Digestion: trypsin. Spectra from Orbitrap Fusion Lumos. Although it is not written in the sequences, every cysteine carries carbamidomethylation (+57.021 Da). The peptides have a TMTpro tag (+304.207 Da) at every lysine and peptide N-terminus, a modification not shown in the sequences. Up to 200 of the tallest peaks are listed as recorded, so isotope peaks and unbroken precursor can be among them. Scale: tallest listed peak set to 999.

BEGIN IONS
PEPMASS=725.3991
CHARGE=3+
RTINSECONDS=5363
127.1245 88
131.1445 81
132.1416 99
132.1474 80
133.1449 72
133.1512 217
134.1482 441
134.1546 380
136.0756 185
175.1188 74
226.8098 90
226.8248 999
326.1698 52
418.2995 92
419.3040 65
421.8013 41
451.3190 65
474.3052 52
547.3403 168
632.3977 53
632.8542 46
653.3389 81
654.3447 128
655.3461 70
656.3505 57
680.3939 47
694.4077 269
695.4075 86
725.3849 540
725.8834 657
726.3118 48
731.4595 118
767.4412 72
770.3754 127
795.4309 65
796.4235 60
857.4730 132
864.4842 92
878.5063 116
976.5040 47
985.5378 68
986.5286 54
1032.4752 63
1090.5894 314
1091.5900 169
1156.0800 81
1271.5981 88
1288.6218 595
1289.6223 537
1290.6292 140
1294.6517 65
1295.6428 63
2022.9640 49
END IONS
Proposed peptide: LEFYQVPDLQYIVSR (0.99)
Formula: C96[13C]7H157N21[15N]2O28; Monoisotopic mass: 2173.1744 Da; Matched intensity: 38%; Bonds covered: 9 of 14; Measured neutral mass: 2173.175 Da
Fragment assignments:
127.1245 → tag reporter
131.1445 → tag reporter
132.1416 → tag reporter
132.1474 → tag reporter
133.1449 → tag reporter
133.1512 → tag reporter
134.1482 → tag reporter
134.1546 → tag reporter
136.0756 → imm(Y)
175.1188 → y(1)
326.1698 → internal PDL
418.2995 → b(1)
474.3052 → y(4)
547.3403 → b(2)
694.4077 → b(3)
695.4075 → b(3) M+1
857.4730 → b(4)
878.5063 → y(7)
976.5040 → y(8)-NH3
985.5378 → b(5)
1090.5894 → y(9)
1091.5900 → y(9) M+1